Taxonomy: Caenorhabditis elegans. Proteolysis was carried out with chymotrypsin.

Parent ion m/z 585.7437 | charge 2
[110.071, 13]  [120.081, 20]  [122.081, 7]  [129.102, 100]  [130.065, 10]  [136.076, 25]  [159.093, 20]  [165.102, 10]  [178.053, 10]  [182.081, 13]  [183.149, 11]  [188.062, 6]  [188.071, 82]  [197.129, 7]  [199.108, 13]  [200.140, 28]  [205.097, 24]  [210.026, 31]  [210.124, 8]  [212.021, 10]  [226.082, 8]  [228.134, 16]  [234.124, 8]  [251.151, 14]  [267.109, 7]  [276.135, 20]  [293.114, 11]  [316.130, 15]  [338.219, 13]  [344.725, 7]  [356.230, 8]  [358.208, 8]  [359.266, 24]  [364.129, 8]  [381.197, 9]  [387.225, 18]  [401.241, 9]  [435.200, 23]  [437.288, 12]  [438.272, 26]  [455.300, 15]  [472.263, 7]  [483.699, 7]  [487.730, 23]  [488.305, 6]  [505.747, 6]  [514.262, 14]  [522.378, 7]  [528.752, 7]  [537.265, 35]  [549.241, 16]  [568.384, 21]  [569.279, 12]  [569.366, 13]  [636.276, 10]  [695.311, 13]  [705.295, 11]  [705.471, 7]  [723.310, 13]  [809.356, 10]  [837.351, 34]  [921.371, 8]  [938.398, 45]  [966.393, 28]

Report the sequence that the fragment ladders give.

The precursor, m/z 585.7437 with charge state 2+, has neutral mass 1169.473 Da.

From a start of one proton (1.007), the b ions read from the N-terminal end:
b(n) 435.200: +434.193 = a gap, left open
b(n) 549.241: +114.041 = N
b(n) 636.276: +87.035 = S
b(n) 723.310: +87.034 = S
b(n) 837.351: +114.041 = N
b(n) 966.393: +129.042 = E
Subtract the last b ion from the whole peptide (MH+, less water): 186.08 = W

Putting the steps together: <gap 434.193>NSSNEW. This is not a full sequence.

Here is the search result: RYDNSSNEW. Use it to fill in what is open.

434.193 = RYD (calculated 434.191)
Total: 1169.474 Da calculated, 1169.473 Da from the precursor.

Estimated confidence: confident, 99%
Fragment ions: a8 at 938.398, b7 at 837.351, b8 at 966.393, Y immonium at 136.076, y1 at 205.097, b3 at 435.200, W immonium at 159.093, b4 at 549.241, y2-H2O at 316.130, a6 at 695.311, b6 at 723.310, b6-H2O at 705.295, b5 at 636.276, a7 at 809.356, b8^2 at 483.699